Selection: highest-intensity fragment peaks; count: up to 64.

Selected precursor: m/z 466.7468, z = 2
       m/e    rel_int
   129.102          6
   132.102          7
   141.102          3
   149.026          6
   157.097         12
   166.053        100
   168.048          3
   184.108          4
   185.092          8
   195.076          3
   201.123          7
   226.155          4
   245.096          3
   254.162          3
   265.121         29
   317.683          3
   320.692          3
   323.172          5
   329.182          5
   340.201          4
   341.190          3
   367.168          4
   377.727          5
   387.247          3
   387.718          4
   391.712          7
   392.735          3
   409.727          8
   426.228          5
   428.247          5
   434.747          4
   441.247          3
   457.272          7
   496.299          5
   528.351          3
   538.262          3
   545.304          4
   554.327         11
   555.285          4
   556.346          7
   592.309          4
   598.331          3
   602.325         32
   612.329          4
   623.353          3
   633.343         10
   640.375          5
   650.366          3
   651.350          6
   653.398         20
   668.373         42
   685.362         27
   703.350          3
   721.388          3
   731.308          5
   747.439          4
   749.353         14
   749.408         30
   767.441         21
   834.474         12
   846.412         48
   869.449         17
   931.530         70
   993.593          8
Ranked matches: {"NPKTGGIVM(ox)": "99%"}
PTMs: oxidation on M9
Chemical formula: C39H69N11O13S
Calculated monoisotopic mass: 931.4797 Da
Precursor mass error: -0.7 ppm
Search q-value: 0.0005
Residues the ladder does not order: none
Fragment ions: 166.053: y_1, 184.108: a_2, 195.076: b_2-NH3, 201.123: y_2-CH4SO, 265.121: y_2, 323.172: b_3-NH3, 329.182: internal TGGI, 340.201: b_3, 377.727: y_8-CH4SO 2+, 409.727: y_8 2+, 428.247: y_5-CH4SO, 434.747: precursor-CH4SO 2+, 441.247: b_4, 538.262: b_6-NH3, 554.327: internal PKTGGI, 555.285: b_6, 640.375: a_7, 650.366: b_7-H2O, 651.350: b_7-NH3, 668.373: b_7, 721.388: y_7, 767.441: b_8

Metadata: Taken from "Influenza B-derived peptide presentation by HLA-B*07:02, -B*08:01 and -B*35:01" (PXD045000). This sample is of Homo sapiens origin. Conditions of this sample: strain: C1R.B*07:02; material: B-lymphoblastoid cells; genotype: transfected with HLA-B*07:02; treatment: uninfected; extract: HLA class I peptides immunopurified with W6/32 antibody; fraction: pool 2. Enzyme field: none; sample not digested. MS used: Q Exactive.